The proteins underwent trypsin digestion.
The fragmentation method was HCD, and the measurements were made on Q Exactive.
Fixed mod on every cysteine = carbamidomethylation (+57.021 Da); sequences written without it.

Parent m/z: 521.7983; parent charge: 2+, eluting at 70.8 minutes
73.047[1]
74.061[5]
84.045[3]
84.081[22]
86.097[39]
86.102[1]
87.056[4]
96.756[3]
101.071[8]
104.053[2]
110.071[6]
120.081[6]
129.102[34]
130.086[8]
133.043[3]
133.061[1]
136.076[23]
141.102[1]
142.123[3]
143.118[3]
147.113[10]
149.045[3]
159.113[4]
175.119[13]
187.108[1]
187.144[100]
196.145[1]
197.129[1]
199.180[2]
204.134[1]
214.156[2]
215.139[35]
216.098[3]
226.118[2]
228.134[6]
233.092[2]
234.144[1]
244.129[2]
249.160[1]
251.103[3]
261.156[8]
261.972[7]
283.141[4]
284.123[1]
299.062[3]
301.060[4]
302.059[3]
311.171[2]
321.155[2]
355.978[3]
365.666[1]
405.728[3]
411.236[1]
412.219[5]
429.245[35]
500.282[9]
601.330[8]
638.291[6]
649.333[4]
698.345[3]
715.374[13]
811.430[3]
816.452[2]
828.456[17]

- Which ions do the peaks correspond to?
  74.061 a1; 84.081 immonium K-NH3; 86.097 immonium L/I; 87.056 immonium N; 129.102 y1-H2O; 130.086 y1-NH3; 147.113 y1; 187.144 a2; 197.129 b2-H2O; 215.139 b2; 216.098 internal NT; 228.134 internal LN; 244.129 y2-NH3; 261.156 y2; 283.141 internal PAN; 405.728 y8-H2O++; 411.236 y4-H2O; 412.219 y4-NH3; 429.245 y4; 500.282 y5; 601.330 y6; 698.345 y7-NH3; 715.374 y7; 811.430 y8-NH3; 828.456 y8

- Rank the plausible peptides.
  TILNTAPANK (prob. 0.99)